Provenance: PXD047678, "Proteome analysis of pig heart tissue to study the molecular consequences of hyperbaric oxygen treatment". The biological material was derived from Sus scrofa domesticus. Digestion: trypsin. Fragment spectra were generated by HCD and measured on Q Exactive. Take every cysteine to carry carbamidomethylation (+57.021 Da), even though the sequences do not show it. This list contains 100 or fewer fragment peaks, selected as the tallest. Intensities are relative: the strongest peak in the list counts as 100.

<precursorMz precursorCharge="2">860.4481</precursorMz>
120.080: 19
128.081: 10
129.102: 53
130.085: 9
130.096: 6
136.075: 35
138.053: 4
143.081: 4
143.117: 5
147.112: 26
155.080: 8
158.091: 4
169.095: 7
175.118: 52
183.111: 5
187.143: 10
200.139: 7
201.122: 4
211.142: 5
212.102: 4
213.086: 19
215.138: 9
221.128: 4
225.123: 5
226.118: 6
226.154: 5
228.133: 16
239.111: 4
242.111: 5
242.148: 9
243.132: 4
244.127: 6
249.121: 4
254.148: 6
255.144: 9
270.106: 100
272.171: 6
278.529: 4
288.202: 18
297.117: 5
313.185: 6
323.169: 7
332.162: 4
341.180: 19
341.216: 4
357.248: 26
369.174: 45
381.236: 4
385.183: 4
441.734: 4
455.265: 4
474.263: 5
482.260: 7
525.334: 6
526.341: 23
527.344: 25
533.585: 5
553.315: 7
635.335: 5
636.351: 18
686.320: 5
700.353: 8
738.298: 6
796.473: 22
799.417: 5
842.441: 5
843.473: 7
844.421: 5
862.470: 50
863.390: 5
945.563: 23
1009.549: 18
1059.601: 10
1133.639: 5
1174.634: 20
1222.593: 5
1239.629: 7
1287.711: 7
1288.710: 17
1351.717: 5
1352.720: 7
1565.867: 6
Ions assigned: y1 175.118, y2 288.202, y4 553.315, y5 700.353, y6 799.417, y8 1009.549, y11 1351.717, b2 213.086, b3 270.106, b4 369.174, b5 482.260, y1-NH3 158.091, y5-CH4SO 636.351, y8-CH4SO 945.563, y9-CH4SO 1059.601, y11-CH4SO 1287.711, a3 242.111, a4 341.180, int(PGV) 254.148, y11 13C 1352.720
Proposed peptides:
* (+27.99)-SPGVIDNPLVM(+15.99)HQLR [likely]
* S(+27.99)PGVIDNPLVM(+15.99)HQLR [long shot]
Neutral mass: 1718.882 Da